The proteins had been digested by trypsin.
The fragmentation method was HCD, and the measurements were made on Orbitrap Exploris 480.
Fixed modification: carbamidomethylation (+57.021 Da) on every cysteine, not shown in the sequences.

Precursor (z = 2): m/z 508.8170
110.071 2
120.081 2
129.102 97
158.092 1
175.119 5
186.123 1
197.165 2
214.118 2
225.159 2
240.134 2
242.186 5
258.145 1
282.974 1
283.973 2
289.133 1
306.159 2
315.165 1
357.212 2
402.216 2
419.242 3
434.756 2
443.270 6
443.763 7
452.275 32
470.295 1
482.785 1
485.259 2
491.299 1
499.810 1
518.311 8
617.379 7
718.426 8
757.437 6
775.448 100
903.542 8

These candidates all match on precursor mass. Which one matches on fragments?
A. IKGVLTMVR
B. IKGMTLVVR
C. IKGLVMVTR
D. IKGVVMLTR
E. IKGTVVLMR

Option E, IKGTVVLMR.

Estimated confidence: 0.90
Next best: LKGTVVLMR (confidence 0.10)
Identified fragments (first sequence):
y1: 175.119
y2: 306.159
y3: 419.242
y4: 518.311
y5: 617.379
y6: 718.426
y7: 775.448
y8: 903.542
y8(2+): 452.275
b2: 242.186
y1-NH3: 158.092
y2-NH3: 289.133
y3-NH3: 402.216
y7-H2O: 757.437
y8-H2O(2+): 443.270
y8-NH3(2+): 443.763
b2-NH3: 225.159
parent-H2O(2+): 499.810
internal KG: 186.123
internal GTV-H2O: 240.134
internal GTV: 258.145
internal GTVV: 357.212